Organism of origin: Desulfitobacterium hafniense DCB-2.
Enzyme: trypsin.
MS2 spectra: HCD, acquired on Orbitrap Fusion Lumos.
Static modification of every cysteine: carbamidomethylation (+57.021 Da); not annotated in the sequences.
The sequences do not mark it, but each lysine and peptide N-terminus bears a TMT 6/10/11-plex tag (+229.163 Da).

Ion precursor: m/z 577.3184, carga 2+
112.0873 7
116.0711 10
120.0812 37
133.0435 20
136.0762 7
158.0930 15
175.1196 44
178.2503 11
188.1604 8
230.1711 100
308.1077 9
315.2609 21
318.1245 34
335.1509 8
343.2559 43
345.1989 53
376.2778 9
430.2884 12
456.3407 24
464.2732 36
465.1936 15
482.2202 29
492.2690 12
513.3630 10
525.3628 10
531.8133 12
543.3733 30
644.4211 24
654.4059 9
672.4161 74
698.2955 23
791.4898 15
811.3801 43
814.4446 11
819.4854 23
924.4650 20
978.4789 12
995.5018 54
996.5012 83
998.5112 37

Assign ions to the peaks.
175.1196 is y1; 335.1509 is y2; 482.2202 is y3; 698.2955 is y5; 811.3801 is y6; 343.2559 is b1; 456.3407 is b2; 543.3733 is b3; 672.4161 is b4; 819.4854 is b5; 158.0930 is y1-NH3; 318.1245 is y2-NH3; 465.1936 is y3-NH3; 525.3628 is b3-H2O; 654.4059 is b4-H2O; 315.2609 is a1; 644.4211 is a4; 791.4898 is a5; 308.1077 is FC internal; 112.0873 is Imm-R-NH3; 120.0812 is Imm-F; 133.0435 is Imm-C(cam); 230.1711 is tag ion

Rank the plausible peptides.
LLSEFCR (very high)

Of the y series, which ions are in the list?
y1, y2, y3, y5 and y6.

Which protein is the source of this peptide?
Threonine aldolase (Dhaf_1081, B8FZR7), residues 154 to 160.

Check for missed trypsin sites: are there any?
No, none.

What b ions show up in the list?
b1, b2, b3, b4 and b5.